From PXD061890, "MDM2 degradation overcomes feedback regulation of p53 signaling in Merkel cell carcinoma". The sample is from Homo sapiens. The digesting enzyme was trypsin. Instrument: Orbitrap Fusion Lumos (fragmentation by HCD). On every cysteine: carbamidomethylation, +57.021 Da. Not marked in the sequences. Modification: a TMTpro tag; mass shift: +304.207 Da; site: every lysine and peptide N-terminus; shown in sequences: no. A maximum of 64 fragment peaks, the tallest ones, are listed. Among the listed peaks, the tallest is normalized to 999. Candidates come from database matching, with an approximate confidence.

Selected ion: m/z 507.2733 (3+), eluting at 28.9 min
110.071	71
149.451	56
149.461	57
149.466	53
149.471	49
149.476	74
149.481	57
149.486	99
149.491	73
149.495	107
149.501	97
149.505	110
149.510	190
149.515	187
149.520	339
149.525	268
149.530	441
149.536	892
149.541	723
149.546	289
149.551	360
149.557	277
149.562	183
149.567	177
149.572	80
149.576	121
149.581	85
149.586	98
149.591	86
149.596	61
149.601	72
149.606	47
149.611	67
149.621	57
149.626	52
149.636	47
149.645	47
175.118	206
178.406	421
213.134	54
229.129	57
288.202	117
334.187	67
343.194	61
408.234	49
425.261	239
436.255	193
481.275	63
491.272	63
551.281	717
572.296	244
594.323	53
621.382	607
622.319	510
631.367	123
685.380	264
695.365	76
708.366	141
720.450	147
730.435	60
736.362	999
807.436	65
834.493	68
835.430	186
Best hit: MDANVLM(ox)HLR
Conf.: 99%
Close rivals: n/a
Mods: oxidation on M7 | Chemical formula: C58[13C]7H111N17[15N]2O18S2 | Error: +0.6 ppm | Bonds covered: 9 of 9 | From protein: tRNA (guanine(27)-N(2))-dimethyltransferase (TRMT1L, Q7Z2T5) | Protein positions: 356-365 | Taxon: Homo sapiens | Observed mass: 1518.798 Da
Explained peaks:
  110.071 imm. H
  175.118 y1
  213.134 y3++
  288.202 y2
  343.194 y5++
  408.234 y3-NH3
  425.261 y3
  436.255 b1
  551.281 b2
  572.296 y4
  594.323 a3
  621.382 y5-CH4SO
  622.319 b3
  685.380 y5
  708.366 a4
  720.450 y6-CH4SO
  736.362 b4
  807.436 a5
  834.493 y7-CH4SO
  835.430 b5